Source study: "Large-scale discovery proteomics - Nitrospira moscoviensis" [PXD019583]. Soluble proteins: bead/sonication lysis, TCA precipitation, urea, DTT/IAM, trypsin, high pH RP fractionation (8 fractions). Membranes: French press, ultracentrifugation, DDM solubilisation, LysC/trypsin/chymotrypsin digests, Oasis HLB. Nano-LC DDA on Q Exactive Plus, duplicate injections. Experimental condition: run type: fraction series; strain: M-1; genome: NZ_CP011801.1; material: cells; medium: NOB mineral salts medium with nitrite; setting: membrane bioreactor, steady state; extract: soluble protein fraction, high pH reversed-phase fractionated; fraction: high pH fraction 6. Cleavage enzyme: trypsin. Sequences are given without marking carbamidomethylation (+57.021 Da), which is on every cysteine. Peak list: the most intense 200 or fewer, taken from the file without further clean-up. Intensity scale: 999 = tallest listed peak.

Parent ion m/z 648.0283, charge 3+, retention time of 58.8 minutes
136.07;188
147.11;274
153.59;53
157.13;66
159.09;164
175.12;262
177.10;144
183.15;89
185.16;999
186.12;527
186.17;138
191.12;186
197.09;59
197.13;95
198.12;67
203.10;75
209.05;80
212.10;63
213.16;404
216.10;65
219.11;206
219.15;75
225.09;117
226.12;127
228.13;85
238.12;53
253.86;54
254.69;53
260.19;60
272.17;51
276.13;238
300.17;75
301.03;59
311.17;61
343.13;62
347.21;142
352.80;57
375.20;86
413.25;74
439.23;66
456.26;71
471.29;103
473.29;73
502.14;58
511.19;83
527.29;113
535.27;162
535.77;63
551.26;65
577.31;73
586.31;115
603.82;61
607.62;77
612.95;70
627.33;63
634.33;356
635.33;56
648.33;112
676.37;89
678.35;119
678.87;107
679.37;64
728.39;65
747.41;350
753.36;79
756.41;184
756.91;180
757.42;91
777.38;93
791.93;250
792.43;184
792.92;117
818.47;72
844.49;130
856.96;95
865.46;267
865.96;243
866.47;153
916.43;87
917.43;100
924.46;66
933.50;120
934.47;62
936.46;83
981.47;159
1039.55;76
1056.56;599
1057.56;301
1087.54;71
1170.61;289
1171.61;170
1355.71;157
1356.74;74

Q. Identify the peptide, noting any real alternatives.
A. IVFAGVGKNPDEIRDALK (confident)

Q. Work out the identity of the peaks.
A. 147.11 -> y1, 260.19 -> y2, 844.49 -> y7, 1056.56 -> y9, 1170.61 -> y10, 1355.71 -> y12, 756.41 -> y14++, 791.93 -> y15++, 865.46 -> y16++, 213.16 -> b2, 1039.55 -> y9-NH3, 577.31 -> y10-NH3++, 747.41 -> y14-H2O++, 856.96 -> y16-NH3++, 413.25 -> b4-H2O, 185.16 -> a2, 228.13 -> int(AGV), 276.13 -> int(FAG), 375.20 -> int(VFAG), 456.26 -> int(IRDA), 186.17 -> a2 13C, 756.91 -> y14++ 13C, 792.43 -> y15++ 13C, 792.92 -> y15++ 13C2, 865.96 -> y16++ 13C, 866.47 -> y16++ 13C2, 1057.56 -> y9 13C

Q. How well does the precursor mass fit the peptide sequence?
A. The mass error is -2.7 ppm, as the calculated m/z is 648.0301.

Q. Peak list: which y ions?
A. y1, y2, y7, y9, y10, y12, y14, y15 and y16.

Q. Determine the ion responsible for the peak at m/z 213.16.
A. Assignment for m/z 213.16: b2, i.e. the first 2 residues (IV), charge 1+.

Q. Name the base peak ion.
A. The peak at m/z 185.16 is a2: the first 2 residues (IV), charge 1+, minus CO.